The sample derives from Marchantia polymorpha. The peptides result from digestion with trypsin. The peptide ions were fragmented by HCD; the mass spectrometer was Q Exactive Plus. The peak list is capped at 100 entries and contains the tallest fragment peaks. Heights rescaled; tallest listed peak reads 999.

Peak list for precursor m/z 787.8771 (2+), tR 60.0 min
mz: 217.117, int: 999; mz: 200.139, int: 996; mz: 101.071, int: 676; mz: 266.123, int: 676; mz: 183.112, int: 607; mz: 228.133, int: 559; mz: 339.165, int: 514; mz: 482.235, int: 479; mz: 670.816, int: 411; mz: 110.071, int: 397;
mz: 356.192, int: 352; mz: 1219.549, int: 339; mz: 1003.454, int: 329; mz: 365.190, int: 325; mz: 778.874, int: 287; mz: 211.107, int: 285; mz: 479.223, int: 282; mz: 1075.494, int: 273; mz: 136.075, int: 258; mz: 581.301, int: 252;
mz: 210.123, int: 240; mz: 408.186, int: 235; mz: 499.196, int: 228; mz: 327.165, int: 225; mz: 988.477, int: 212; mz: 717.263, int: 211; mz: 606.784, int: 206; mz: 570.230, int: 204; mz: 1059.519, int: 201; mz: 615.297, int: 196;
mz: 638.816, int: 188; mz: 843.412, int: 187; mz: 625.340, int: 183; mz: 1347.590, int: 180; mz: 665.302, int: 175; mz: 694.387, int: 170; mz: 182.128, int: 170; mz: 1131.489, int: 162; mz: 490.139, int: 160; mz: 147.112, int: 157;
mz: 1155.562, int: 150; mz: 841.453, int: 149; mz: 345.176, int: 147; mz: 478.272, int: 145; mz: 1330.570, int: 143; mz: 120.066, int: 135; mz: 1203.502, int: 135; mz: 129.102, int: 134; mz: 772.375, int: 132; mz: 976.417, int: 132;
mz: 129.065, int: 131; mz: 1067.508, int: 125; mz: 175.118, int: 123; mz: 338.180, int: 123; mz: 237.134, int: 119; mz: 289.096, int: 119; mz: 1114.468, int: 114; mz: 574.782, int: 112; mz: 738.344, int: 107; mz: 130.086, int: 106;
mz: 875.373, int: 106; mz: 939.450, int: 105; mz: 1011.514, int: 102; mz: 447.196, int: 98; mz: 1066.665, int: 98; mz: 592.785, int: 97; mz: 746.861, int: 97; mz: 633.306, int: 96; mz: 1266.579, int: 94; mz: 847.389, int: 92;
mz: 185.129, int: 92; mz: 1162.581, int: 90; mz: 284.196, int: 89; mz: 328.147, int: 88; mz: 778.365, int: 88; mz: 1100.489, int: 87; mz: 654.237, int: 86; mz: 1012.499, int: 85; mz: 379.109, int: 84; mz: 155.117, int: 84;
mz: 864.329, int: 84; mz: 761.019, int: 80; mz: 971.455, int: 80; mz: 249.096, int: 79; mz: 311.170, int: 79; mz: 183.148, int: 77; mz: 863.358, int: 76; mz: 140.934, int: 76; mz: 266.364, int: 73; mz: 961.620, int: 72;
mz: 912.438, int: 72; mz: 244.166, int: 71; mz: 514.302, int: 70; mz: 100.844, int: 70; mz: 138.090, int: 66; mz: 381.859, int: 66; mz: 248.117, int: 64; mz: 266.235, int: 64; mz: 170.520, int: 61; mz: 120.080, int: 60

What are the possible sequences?
QVQC[+57.0215]AM[+15.9949]FIVHQPT
P(correct): 0.99

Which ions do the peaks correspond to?
y1 = 120.066, y2 = 217.117, y3 = 345.176, y4 = 482.235, y5 = 581.301, y6 = 694.387, y7 = 841.453, y8 = 988.477, y9 = 1059.519, y10 = 1219.549, b2 = 228.133, b3 = 356.192, y3-H2O = 327.165, y3-NH3 = 328.147, y8-NH3 = 971.455, y10-CH4SO = 1155.562, y11-H2O(2+) = 665.302, b2-H2O = 210.123, b2-NH3 = 211.107, b3-H2O = 338.180, b3-NH3 = 339.165, b4-NH3 = 499.196, b5-NH3 = 570.230, b6-NH3 = 717.263, b7-H2O = 863.358, b7-NH3 = 864.329, b9-H2O = 1075.494, b10-H2O(2+) = 606.784, b11-H2O(2+) = 670.816, a1 = 101.071, a2 = 200.139, parent-H2O(2+) = 778.874, internal VH = 237.134, internal HQ = 266.123, internal QC[+57.0215] = 289.096, internal VHQ = 365.190, internal C[+57.0215]AM[+15.9949] = 379.109, internal IVHQ = 478.272, immonium H = 110.071, immonium F = 120.080